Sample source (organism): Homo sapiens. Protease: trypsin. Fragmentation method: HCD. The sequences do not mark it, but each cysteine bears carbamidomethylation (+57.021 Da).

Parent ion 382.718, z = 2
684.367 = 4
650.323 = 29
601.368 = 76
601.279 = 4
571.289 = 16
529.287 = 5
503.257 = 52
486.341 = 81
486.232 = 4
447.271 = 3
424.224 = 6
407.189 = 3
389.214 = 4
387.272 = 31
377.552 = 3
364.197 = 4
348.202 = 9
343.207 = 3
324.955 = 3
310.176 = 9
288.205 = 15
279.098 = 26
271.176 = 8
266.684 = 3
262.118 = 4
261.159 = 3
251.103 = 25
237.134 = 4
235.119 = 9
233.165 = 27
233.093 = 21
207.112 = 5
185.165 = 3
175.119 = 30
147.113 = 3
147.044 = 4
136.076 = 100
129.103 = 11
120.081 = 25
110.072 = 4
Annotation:
136.076  imm Y
175.119  y1
251.103  a2
271.176  y2-NH3
279.098  b2
288.205  y2
387.272  y3
486.341  y4
601.368  y5
Peptide call: YDVVIR
Match probability: 99%
Mods: none; Elemental formula: C35H57N9O10; Calculated monoisotopic mass: 763.4228 Da; Explained intensity: 58%; Bonds covered: 5 of 5; Protein match: CMP-N-acetylneuraminate-beta-galactosamide-alpha-2,3-sialyltransferase 4 (ST3GAL4, Q11206); Position in protein: 141-146; Species: Homo sapiens; Precursor neutral mass: 763.421 Da